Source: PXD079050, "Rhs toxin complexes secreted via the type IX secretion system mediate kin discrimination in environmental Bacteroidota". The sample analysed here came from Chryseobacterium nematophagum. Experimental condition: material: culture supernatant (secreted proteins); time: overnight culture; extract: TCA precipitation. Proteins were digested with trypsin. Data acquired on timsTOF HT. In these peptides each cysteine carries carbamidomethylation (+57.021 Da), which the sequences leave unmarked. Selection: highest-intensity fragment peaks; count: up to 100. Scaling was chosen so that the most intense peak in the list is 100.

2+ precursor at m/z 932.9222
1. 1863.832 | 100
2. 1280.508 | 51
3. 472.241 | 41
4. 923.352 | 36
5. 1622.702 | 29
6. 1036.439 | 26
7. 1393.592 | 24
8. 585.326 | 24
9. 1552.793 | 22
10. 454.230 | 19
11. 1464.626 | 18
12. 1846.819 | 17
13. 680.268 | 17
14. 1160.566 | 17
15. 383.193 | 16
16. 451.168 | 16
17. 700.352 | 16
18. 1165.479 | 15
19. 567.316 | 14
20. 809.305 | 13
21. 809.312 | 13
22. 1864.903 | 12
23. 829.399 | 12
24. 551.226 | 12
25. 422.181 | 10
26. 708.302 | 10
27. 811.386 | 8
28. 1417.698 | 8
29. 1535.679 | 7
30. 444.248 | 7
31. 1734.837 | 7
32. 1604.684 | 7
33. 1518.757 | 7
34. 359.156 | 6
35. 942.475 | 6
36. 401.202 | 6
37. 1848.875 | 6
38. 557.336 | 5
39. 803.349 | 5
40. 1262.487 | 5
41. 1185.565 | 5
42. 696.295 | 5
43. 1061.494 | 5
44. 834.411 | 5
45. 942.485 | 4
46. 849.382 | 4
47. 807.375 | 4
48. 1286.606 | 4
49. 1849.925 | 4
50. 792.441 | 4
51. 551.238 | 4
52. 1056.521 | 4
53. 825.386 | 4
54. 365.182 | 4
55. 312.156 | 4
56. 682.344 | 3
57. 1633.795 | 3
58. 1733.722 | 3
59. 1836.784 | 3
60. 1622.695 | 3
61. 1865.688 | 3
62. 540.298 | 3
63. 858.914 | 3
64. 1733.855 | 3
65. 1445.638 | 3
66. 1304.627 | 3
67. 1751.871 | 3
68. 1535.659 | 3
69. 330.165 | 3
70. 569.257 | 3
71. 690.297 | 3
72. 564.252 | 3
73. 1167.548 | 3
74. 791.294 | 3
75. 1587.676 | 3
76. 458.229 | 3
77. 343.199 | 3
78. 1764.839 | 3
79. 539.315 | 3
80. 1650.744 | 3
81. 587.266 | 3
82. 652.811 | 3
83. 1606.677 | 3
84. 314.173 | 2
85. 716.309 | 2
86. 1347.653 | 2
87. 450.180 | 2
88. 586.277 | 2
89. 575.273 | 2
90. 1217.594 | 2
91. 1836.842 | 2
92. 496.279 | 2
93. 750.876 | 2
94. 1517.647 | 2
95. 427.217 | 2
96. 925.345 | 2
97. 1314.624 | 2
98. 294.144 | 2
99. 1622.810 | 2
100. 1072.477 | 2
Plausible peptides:
1. EISAAIDELNEEESCR (99%)
Mods: only the fixed ones
Calculated monoisotopic mass: 1863.8156 Da
Precursor error: +7.6 ppm
Cleavages seen: 12 of 15
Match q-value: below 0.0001
Protein match: Enoyl-CoA hydratase (D1632_00905, A0A3M7LGB2)
Observed mass: 1863.830 Da
Order taken from the database: E1-I2, S14-R16
Fragment matches: 1280.508 y10; 472.241 b5; 923.352 y7; 1036.439 y8; 1393.592 y11; 585.326 b6; 454.230 b5-H2O; 1464.626 y12; 680.268 y5; 383.193 b4-H2O; 700.352 b7; 1165.479 y9; 567.316 b6-H2O; 809.312 y6; 829.399 b8; 551.226 y4; 422.181 y3; 811.386 b8-H2O; 444.248 a5; 1604.684 y14-H2O; 942.475 b9; 401.202 b4; 1262.487 y10-H2O; 1185.565 b11; 1056.521 b10; 312.156 b3-H2O; 682.344 b7-H2O; 1622.695 y14; 1535.659 y13; 330.165 b3; 1167.548 b11-H2O; 791.294 y6-H2O; 343.199 internal ISAA; 1517.647 y13-H2O